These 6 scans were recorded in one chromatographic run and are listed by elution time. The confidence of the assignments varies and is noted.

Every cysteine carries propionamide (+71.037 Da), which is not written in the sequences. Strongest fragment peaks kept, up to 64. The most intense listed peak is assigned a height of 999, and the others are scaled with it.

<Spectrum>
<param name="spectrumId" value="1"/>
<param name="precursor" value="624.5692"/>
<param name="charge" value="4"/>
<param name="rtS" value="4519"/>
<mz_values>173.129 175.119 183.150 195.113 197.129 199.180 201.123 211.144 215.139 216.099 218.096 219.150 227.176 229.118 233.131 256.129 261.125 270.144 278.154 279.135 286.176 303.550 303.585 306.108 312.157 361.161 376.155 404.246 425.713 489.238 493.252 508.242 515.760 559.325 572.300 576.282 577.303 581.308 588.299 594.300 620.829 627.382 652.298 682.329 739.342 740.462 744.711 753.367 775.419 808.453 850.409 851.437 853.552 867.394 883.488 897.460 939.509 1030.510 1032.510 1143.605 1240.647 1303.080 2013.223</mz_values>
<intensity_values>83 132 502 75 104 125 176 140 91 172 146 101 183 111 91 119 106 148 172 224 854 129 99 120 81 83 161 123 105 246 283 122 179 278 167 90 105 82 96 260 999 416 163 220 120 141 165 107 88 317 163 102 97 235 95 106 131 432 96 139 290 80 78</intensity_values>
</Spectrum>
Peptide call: M(+15.99)LDLYSQISSVPIGYNHPALMK as its M+2 isotope
Estimated confidence: very high
Formula: C112H177N27O33S2
Calculated mass: 2492.2444 Da
Source protein: 4-aminobutyrate aminotransferase, mitochondrial (ABAT, F1MFB7)
Location: 93-114
Neutral mass: 2494.248 Da (M+2 peak)
Assigned peaks:
- 197.129: b2-CH4SO
- 233.131: a2
- 261.125: b2
- 278.154: y2
- 312.157: b3-CH4SO
- 376.155: b3
- 489.238: b4
- 515.760: y9 2+
- 559.325: y5
- 572.300: y10 2+
- 588.299: b5-CH4SO
- 620.829: y11 2+
- 652.298: b5
- 682.329: internal PIGYNH
- 739.342: b6
- 867.394: b7
- 1030.510: y9
- 1143.605: y10
- 1240.647: y11

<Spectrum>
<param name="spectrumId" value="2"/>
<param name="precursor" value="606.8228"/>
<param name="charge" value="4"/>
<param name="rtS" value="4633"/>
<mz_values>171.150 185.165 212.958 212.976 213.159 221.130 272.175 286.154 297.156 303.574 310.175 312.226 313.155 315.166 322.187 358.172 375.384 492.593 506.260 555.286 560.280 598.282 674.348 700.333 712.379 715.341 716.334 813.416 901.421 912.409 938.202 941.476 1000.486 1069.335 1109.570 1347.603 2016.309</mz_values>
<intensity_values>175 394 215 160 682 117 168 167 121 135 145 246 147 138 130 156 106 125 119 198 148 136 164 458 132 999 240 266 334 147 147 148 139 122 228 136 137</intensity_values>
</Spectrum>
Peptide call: IAALQSAGVVVSMSPAQLGTTMYK as its M+1 isotope
Estimated confidence: low
Neutral mass: 2423.262 Da (M+1 peak)
Assigned peaks:
- 297.156: internal PAQ
- 310.175: y2
- 313.155: y5-H2O 2+
- 315.166: internal SAGV
- 555.286: y10 2+
- 700.333: y6
- 813.416: y7
- 941.476: y8
- 1109.570: y10

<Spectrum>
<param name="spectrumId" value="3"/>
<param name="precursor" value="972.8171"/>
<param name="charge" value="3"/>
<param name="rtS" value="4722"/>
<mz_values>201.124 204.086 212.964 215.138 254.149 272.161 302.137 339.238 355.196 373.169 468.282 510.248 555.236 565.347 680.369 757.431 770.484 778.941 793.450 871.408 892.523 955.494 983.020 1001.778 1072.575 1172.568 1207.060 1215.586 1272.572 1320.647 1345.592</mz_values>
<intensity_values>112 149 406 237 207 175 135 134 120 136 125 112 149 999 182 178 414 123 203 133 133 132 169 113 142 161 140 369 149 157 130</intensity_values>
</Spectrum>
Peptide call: LGTITPDGADVYSFQEEEAVLDPHLAK as its M+1 isotope
Estimated confidence: low
Neutral mass: 2915.429 Da (M+1 peak)
Assigned peaks:
- 201.124: y2-NH3
- 215.138: internal TI
- 254.149: b3-H2O
- 272.161: b3
- 468.282: b5-H2O
- 565.347: y5
- 680.369: y6
- 793.450: y7
- 892.523: y8
- 1207.060: y22-NH3 2+
- 1215.586: y22 2+

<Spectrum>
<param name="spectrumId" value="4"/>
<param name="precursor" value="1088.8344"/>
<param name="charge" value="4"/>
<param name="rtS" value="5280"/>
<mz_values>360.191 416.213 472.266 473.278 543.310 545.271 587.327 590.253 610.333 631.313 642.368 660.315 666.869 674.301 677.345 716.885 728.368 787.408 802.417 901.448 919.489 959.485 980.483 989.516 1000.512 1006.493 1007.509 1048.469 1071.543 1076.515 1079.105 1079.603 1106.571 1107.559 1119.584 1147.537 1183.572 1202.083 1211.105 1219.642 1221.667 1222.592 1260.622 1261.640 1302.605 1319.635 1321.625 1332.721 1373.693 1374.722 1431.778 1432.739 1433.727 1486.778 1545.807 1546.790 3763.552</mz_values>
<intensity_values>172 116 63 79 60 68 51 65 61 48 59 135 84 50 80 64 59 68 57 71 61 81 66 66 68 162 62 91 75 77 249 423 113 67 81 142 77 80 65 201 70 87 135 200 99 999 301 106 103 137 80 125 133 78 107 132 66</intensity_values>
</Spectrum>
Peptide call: ITYIGEISTQILVLPYVGQELNM(+15.99)VILLPSESTDLNTVEK as its M+3 isotope
Estimated confidence: moderate
Competing matches: ITYIGEISTQILVLPYVGQELN(+0.98)M(+15.99)VILLPSESTDLNTVEK as its M+2 isotope, very low
Either deamidation, or the instrument picked a heavier isotope.
Source protein: Serpin B6 (SERPINB6, O02739)
Location: 209-247
Neutral mass: 4351.308 Da (M+3 peak)
Assigned peaks (top candidate):
- 360.191: b3-H2O
- 473.278: b4-H2O
- 545.271: internal PYVGQ
- 660.315: y12 2+
- 677.345: b6
- 901.448: y8-H2O
- 919.489: y8
- 1006.493: y9
- 1106.571: b10
- 1219.642: b11
- 1222.592: y11
- 1302.605: y12-NH3
- 1319.635: y12
- 1332.721: b12
- 1432.739: y13
- 1545.807: y14

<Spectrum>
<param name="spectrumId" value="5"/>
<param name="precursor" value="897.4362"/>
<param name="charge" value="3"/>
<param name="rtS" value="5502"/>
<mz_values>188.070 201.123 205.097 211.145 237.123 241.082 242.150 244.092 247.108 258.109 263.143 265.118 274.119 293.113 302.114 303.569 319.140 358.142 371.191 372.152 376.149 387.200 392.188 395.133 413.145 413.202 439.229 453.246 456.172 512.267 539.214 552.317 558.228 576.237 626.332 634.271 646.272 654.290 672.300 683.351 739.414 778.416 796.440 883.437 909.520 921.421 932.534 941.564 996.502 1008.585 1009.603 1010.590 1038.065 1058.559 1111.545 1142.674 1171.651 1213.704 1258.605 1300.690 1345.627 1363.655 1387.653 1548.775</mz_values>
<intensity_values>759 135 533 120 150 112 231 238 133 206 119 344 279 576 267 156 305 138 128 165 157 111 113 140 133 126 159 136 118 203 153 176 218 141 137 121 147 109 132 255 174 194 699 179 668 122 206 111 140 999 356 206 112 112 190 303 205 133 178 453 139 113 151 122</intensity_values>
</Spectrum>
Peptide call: LGPGGAVMLLVYEYTYSWLQENW as its M+1 isotope
Estimated confidence: very high
Formula: C128H181N27O35S
Calculated mass: 2688.2934 Da
Source protein: Mitochondrial 2-oxodicarboxylate carrier (SLC25A21, A0JN87)
Location: 277-299
Neutral mass: 2689.287 Da (M+1 peak)
Assigned peaks:
- 205.097: y1
- 302.114: y2-NH3
- 319.140: y2
- 371.191: internal LQE
- 372.152: internal QEN
- 387.200: internal SWL
- 453.246: b6
- 456.172: internal YEY
- 552.317: b7
- 558.228: y4-H2O
- 576.237: y4
- 672.300: y5-NH3
- 683.351: b8
- 778.416: b9-H2O
- 796.440: b9
- 909.520: b10
- 1008.585: b11
- 1171.651: b12
- 1300.690: b13

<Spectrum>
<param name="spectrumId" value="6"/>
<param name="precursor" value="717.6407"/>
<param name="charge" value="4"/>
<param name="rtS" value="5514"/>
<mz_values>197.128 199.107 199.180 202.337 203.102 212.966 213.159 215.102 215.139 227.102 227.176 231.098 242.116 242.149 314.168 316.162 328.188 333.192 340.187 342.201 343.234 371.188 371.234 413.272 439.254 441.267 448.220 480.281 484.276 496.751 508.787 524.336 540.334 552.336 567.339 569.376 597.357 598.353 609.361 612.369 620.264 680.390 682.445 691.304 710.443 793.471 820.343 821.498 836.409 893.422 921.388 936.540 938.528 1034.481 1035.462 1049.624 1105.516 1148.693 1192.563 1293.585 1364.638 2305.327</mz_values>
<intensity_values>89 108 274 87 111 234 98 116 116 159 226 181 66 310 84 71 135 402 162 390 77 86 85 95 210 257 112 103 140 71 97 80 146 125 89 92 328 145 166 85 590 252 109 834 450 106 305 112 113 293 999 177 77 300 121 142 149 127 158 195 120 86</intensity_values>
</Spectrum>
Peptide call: LLDVVGLPELVIQLATSAITEAGDDWK as its M+1 isotope
Estimated confidence: high
Formula: C130H212N30O42
Calculated mass: 2865.5375 Da
Source protein: Nucleoporin 160 (NUP160, F1MZR0)
Location: 935-961
Neutral mass: 2866.534 Da (M+1 peak)
Assigned peaks:
- 197.128: internal IT-H2O
- 199.107: internal PE-CO
- 199.180: a2
- 203.102: internal TE-CO
- 213.159: internal LV
- 215.102: internal DV
- 215.139: internal IT
- 227.102: internal PE
- 227.176: b2
- 231.098: internal TE
- 242.149: internal IQ
- 314.168: internal DVV
- 316.162: y2-NH3
- 328.188: internal LDV
- 333.192: y2
- 340.187: internal LPE
- 342.201: b3
- 413.272: a4
- 439.254: internal PELV
- 441.267: b4
- 448.220: y3
- 540.334: b5
- 552.336: internal PELVI
- 597.357: b6
- 620.264: y5
- 682.445: a7
- 691.304: y6
- 710.443: b7
- 820.343: y7
- 921.388: y8
- 936.540: b9
- 1034.481: y9
- 1049.624: b10
- 1105.516: y10
- 1148.693: b11
- 1192.563: y11
- 1293.585: y12
- 1364.638: y13

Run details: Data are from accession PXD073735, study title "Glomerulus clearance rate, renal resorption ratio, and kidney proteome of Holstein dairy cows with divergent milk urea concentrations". The sample under study is from Bos taurus. Sample details: strain: German Holstein; material: kidney cortex and medulla; medium: total mixed ration, 15% crude protein. enzyme=trypsin. These spectra were measured on Q Exactive HF.